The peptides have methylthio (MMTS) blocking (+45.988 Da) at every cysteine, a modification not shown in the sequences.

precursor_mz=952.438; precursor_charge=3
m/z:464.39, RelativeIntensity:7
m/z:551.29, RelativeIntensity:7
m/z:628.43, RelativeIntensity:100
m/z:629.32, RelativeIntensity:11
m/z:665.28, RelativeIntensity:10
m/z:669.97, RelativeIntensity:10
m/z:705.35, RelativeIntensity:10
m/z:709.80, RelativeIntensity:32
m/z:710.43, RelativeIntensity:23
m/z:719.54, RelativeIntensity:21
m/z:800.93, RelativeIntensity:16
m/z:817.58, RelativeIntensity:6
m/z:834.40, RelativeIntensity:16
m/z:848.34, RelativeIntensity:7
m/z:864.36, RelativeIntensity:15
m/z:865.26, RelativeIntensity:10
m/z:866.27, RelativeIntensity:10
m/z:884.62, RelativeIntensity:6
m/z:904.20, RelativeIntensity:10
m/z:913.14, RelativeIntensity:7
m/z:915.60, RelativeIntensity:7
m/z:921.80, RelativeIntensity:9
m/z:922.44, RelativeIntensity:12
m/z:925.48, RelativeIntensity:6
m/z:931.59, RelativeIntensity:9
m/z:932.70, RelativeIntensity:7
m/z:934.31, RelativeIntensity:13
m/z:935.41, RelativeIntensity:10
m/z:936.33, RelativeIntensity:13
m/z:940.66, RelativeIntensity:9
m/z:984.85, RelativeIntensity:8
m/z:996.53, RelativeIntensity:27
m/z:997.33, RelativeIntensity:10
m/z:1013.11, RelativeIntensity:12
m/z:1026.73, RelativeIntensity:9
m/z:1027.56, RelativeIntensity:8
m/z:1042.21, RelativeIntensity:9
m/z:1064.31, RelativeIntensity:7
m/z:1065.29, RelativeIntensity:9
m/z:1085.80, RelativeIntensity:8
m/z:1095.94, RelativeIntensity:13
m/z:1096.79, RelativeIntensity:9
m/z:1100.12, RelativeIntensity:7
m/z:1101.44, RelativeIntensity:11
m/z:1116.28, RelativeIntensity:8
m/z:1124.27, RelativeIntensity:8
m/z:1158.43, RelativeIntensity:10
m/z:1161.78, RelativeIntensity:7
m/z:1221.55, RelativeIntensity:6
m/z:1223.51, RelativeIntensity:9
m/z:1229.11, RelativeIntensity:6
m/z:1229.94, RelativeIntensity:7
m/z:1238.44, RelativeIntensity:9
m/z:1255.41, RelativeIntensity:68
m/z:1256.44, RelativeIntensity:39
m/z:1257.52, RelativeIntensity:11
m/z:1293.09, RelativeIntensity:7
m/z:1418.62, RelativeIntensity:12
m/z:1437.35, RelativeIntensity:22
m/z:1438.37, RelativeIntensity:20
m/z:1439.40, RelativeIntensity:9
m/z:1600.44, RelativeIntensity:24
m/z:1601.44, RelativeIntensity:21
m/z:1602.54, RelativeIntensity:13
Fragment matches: 705.35 y7, 834.40 y8 +E, 1101.44 y11 +PAV, 551.29 y11++, 1158.43 y12 +G, 1255.41 y13 +P, 628.43 y13++, 1418.62 y14 +Y, 709.80 y14++, 922.44 y18++, 996.53 y19++ +C, 1095.94 y21++ +AQ, 665.28 b6, 1013.11 b9 +AQC, 1223.51 b11 +PI, 1437.35 b13 +DV, 719.54 b13++, 1600.44 b14 +Y, 800.93 b14++, 1238.44 y13-NH3, 864.36 b8 or y17-H2O++, 1256.44 y13 iso1, 1438.37 b13 iso1, 1601.44 b14 iso1
Peptide call: MSGELFAQCPIDVYPGPAVEAVADSSR
How sure: fairly high, 90%
Not ruled out: none found
Theoretical neutral mass: 2854.2976 Da | Matched intensity: 60% | Backbone bonds with an ion: 10 of 26 | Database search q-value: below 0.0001 | Protein: NECAP PHear domain-containing protein (BEMITA_LOCUS1883, A0A9P0EZT6) | Location: 61-87

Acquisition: Taxon: Bemisia tabaci. Digestion enzyme: trypsin. The spectra were recorded on LTQ Orbitrap Velos. Fragments were measured at unit resolution, so match them within 0.5 m/z.